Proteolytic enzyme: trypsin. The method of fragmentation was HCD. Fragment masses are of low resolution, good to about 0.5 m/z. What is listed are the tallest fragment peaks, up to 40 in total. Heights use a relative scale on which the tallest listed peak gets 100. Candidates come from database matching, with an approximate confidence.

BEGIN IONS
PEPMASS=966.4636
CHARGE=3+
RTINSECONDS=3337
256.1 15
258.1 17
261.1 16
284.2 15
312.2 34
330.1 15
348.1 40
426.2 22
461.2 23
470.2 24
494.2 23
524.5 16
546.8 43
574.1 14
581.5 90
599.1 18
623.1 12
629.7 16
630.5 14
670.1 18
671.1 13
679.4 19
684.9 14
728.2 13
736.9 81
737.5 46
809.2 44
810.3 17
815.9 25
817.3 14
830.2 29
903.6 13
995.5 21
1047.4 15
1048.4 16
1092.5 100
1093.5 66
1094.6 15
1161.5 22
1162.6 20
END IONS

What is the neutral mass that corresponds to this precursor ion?
The calculation (m/z − 1.00728) × 3 returns 2896.369 Da.

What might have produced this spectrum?
SPYLLQHAHNPVDWFPWGEEAFEK
Certainty: secure

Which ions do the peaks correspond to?
ion	m/z
y4	494.2
y5^2	312.2
y7	809.2
y8	995.5
y9	1092.5
y9^2	546.8
b3	348.1
b4	461.2
b5	574.1
b9	1047.4
b9^2	524.5
b10	1161.5
b10^2	581.5
b11^2	629.7
b12^2	679.4
b13^2	736.9
b14^2	830.2
b15^2	903.6
y2-H2O	258.1
b3-H2O	330.1
y7 iso1	810.3
y9 iso1	1093.5